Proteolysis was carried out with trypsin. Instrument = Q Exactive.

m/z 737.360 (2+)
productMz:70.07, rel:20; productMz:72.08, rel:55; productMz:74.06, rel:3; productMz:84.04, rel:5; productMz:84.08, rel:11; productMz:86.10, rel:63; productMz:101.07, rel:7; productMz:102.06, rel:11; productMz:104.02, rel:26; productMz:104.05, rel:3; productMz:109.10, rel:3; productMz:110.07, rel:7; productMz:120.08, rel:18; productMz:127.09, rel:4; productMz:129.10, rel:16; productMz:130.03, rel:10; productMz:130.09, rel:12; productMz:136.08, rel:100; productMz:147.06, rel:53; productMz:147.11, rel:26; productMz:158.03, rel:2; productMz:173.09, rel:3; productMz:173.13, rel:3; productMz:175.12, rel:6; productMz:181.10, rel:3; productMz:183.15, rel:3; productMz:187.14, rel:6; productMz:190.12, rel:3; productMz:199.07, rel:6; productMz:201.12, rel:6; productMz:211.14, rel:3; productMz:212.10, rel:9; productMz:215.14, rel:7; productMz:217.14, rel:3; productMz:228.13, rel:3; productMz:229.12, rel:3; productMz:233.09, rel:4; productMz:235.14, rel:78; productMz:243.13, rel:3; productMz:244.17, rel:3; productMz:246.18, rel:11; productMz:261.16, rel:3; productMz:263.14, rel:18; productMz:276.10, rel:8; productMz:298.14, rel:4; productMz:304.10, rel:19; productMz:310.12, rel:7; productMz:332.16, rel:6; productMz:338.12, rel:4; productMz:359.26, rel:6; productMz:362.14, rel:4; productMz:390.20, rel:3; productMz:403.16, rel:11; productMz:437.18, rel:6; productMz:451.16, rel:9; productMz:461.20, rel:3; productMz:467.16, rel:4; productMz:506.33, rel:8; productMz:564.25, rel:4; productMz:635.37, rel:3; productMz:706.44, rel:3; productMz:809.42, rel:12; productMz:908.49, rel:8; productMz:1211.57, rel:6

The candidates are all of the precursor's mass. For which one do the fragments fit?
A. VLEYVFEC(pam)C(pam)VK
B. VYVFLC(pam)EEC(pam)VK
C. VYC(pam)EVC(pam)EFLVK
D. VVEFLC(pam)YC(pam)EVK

Final answer: C, VYC(pam)EVC(pam)EFLVK.

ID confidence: 99%
Interpreted peaks: 136.08 immonium Y; 235.14 a2; 86.10 immonium L/I; 72.08 immonium V; 147.11 y1; 304.10 C(pam)E internal; 120.08 immonium F; 263.14 b2; 129.10 y1-18; 130.09 y1-17; 809.42 y6; 246.18 y2; 403.16 C(pam)EV internal; 84.08 immonium K-17; 102.06 immonium E; 451.16 C(pam)EF internal; 506.33 y4; 276.10 C(pam)E-28 internal; 908.49 y7; 310.12 YC(pam)-28 internal; 201.12 EV-28 internal; 359.26 y3; 1211.57 y9; 437.18 b3; 84.04 immonium E-18; 338.12 YC(pam) internal; 564.25 C(pam)EFL internal; 467.16 YC(pam)E internal; 229.12 EV internal; 261.16 FL internal; 635.37 y5